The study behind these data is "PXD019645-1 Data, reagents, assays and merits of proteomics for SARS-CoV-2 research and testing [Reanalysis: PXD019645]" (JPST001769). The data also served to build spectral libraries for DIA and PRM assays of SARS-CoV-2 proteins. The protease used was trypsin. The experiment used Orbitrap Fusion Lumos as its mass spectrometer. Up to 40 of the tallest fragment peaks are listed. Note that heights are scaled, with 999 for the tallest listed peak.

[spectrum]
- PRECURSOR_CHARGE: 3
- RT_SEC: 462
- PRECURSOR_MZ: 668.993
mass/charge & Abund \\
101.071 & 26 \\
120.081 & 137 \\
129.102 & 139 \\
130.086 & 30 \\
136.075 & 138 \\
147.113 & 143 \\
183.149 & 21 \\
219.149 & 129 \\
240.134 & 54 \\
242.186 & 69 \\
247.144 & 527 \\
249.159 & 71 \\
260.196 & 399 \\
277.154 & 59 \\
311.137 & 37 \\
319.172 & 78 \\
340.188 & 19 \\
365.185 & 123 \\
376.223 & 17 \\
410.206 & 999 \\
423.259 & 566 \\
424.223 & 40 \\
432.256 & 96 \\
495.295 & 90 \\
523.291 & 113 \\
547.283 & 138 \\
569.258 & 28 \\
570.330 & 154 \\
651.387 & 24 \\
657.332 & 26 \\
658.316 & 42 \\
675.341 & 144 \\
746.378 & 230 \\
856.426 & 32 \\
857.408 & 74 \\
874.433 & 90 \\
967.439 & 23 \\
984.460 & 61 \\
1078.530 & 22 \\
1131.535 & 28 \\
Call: EKPLENDTGFQAQDISGR 90%
PTMs: none; Intensity explained: 26%; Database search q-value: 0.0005
What each peak is:
y7 746.378
y6 675.341
y5 547.283
immonium F 120.081
y4 432.256
y8 874.433
y3 319.172
y8-NH3 857.408
b9 984.460
b2-H2O 240.134
y6-NH3 658.316
y8-H2O 856.426
int. PLEND 569.258
b10 1131.535
y6-H2O 657.332
immonium Q 101.071
b9-NH3 967.439
y10 1078.530
int. PLE 340.188